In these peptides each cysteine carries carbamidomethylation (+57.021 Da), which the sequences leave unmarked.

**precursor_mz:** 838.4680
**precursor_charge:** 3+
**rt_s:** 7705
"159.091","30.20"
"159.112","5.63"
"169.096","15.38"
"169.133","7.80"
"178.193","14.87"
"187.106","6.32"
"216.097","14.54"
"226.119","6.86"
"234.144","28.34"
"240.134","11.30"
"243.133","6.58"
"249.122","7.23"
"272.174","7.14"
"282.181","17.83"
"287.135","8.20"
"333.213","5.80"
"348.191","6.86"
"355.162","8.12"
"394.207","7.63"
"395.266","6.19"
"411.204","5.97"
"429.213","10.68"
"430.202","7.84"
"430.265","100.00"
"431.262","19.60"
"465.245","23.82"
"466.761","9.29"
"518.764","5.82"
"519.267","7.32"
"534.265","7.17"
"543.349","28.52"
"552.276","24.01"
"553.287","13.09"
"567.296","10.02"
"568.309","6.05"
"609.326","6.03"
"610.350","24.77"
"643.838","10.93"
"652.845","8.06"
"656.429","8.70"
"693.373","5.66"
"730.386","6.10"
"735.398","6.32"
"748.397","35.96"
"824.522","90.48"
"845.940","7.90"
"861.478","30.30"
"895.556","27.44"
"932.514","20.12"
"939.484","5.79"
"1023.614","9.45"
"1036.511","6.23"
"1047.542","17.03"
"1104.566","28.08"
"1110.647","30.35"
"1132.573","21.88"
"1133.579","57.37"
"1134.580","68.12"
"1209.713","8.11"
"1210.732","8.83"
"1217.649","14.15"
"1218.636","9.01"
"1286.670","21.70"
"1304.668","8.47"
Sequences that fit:
  PAGPAASPVLADGLSVSQAPAILPVSK | near certain
PTMs: none
Precursor error: -3.1 ppm
Bonds covered: 21 of 26
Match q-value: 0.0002
Specificity: one end was not made by the enzyme
Order taken from the database: P1-A2, P4-A5, P8-V9, P20-A21, S26-K27
Explained peaks:
234.144 → y2
333.213 → y3
430.265 → y4
543.349 → y5
272.174 → y5++
656.429 → y6
824.522 → y8
895.556 → y9
1023.614 → y10
1110.647 → y11
1209.713 → y12
169.096 → b2
226.119 → b3
394.207 → b5
465.245 → b6
552.276 → b7
748.397 → b9
861.478 → b10
932.514 → b11
1047.542 → b12
1104.566 → b13
1217.649 → b14
1304.668 → b15
534.265 → b7-H2O
730.386 → b9-H2O
1286.670 → b15-H2O
159.112 → internal SV-CO
187.106 → internal SV
216.097 → internal SQ
240.134 → internal PAA
282.181 → internal PAI
287.135 → internal SQA
395.266 → internal PAIL

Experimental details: This one is from Homo sapiens. Enzyme used for proteolysis: trypsin. Spectra from Orbitrap Fusion Lumos.